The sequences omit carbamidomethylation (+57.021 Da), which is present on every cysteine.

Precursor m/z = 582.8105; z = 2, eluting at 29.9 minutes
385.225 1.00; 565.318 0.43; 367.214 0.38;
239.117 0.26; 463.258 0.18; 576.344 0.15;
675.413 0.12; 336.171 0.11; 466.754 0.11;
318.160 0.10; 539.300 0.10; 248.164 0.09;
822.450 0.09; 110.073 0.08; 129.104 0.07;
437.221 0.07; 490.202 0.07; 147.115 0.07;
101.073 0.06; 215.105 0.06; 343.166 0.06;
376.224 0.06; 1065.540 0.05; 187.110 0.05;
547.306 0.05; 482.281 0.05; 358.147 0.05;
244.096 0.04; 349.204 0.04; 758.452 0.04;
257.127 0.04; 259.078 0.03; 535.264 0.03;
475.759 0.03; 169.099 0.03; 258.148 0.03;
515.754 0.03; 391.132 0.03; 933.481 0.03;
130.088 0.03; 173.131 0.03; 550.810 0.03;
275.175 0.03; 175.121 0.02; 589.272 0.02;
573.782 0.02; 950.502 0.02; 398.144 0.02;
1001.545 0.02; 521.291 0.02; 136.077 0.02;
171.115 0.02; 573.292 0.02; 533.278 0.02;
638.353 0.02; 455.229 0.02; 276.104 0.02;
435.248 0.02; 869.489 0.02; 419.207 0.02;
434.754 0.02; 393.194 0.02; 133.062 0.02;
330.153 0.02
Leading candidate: VDQM[+15.9949]VLSTQK
Posterior probability: 99%
Error: +17.9 ppm
Share of listed intensity explained: 31%
Protein: Uncharacterized protein (BN424_mp0033, A0A1Z5AWX6)
Observed mass: 1163.606 Da
Ions assigned:
* 147.115 = y1
* 275.175 = y2
* 376.224 = y3
* 463.258 = y4
* 576.344 = y5
* 675.413 = y6
* 822.450 = y7
* 950.502 = y8
* 475.759 = y8^2
* 1065.540 = y9
* 533.278 = y9^2
* 215.105 = b2
* 343.166 = b3
* 490.202 = b4
* 589.272 = b5
* 129.104 = y1-18
* 130.088 = y1-17
* 258.148 = y2-17
* 758.452 = y7-64
* 933.481 = y8-17
* 466.754 = y8-18^2
* 1001.545 = y9-64
* 187.110 = a2
* 550.810 = parent-64^2
* 391.132 = int DQM[+15.9949]
* 101.073 = Q immonium

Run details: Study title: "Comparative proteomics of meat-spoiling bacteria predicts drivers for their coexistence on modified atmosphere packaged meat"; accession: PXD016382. Sample conditions: material: bacterial cells; medium: meat simulation medium; time: exponential growth phase. The protease used was trypsin. Tandem mass spectra were obtained on Q Exactive HF-X by means of HCD fragmentation.